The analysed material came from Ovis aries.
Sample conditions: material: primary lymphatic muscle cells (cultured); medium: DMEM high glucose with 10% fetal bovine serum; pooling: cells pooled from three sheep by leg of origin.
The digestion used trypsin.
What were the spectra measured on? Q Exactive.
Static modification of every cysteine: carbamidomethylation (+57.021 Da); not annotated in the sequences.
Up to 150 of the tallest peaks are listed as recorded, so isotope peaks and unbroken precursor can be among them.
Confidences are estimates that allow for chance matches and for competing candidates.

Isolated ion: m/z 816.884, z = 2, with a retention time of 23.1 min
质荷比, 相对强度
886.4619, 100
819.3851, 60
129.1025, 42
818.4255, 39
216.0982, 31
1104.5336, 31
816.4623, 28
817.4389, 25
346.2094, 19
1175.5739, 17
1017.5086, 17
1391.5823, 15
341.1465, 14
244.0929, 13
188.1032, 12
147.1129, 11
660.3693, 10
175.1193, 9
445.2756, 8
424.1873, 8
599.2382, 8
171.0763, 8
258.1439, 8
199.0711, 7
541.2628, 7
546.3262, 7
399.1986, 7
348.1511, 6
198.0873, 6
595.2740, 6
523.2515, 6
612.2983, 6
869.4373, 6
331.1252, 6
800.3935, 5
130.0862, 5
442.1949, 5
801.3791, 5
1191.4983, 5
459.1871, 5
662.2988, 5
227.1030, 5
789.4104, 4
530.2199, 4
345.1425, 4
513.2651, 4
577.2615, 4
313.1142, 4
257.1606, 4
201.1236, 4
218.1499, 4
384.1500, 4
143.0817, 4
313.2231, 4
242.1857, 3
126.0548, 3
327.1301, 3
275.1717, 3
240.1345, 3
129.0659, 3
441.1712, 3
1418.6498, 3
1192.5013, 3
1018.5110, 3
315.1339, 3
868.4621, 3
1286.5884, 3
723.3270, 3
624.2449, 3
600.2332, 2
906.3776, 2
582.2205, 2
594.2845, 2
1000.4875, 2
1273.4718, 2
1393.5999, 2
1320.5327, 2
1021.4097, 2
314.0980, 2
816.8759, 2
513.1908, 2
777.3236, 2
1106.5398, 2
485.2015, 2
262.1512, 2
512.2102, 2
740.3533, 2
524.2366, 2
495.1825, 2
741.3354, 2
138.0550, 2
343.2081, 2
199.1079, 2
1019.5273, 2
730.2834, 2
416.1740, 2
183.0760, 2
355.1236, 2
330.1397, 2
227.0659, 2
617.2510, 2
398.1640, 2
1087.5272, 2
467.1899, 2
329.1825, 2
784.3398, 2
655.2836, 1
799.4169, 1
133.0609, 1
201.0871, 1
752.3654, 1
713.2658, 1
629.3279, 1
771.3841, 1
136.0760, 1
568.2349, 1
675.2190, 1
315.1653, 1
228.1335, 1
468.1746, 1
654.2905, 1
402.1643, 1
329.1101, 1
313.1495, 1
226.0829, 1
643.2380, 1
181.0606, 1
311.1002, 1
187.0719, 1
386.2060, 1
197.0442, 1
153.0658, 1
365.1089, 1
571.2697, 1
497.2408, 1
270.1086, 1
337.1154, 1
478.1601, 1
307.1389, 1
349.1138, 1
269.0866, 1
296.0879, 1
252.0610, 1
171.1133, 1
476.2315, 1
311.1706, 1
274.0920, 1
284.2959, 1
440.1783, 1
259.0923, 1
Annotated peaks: 129.1025 -> y1-18 | 130.0862 -> y1-17 | 147.1129 -> y1 | 201.1236 -> y2-17 | 218.1499 -> y2 | 242.1857 -> b2 | 313.2231 -> b3 | 329.1825 -> y3-18 | 476.2315 -> y4 | 662.2988 -> y6 | 777.3236 -> y7 | 906.3776 -> y8 | 1021.4097 -> y9 | 1191.4983 -> y11 | 1192.5013 -> y11 13C | 1286.5884 -> b12 | 1320.5327 -> y12 | 1391.5823 -> y13
Suggested sequence: LKAEGLDEDGEEEAK (90%)
Modified residues: none
Molecular formula: C67H109N17O30
Calculated mass: 1631.7526 Da
Share of listed intensity explained: 13%
Bonds covered: 11 of 14
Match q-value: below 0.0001
Neutral mass: 1631.753 Da
Stretches of unproven order: L1-K2, G5-L6, G10-E11